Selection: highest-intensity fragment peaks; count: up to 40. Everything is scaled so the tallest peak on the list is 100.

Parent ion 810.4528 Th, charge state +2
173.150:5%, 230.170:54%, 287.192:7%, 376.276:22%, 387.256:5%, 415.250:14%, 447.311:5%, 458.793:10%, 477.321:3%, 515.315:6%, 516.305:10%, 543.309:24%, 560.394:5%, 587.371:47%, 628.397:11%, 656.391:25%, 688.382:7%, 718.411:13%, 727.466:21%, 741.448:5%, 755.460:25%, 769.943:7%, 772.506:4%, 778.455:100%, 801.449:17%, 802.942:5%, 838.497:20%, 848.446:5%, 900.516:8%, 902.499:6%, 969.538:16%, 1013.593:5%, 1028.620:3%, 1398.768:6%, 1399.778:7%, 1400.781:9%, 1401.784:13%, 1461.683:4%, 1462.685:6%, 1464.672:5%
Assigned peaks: 376.276 -> y1+, 587.371 -> y3+, 718.411 -> y4+, 287.192 -> b1+, 415.250 -> b2+, 543.309 -> b3+, 656.391 -> b4+, 755.460 -> b5+, 902.499 -> b6+, 900.516 -> y6-CH4SO+, 838.497 -> b6-CH4SO+, 969.538 -> b7-CH4SO+, 387.256 -> a2+, 515.315 -> a3+, 628.397 -> a4+, 727.466 -> a5+, 778.455 -> parent-CH4SO++, 801.449 -> parent-H2O++, 230.170 -> cleaved tag
Interpretation: [TMT6plex]-GQQLVM[Oxidation]MPNK[TMT6plex] [0.99]
PTMs: a TMT 6/10/11-plex tag on the N-terminus, oxidation on M6 and a TMT 6/10/11-plex tag on K10
Elemental formula: C64[13C]8H124N16[15N]2O19S2
Calculated mass: 1618.8941 Da
Precursor error: -1.9 ppm
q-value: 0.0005
Measured neutral mass: 1618.891 Da
Order not fixed by the main ion series: P8-N9

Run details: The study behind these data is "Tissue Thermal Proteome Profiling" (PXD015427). Origin (species): Rattus norvegicus. Cleavage enzyme: trypsin. Acquired on Q Exactive with HCD.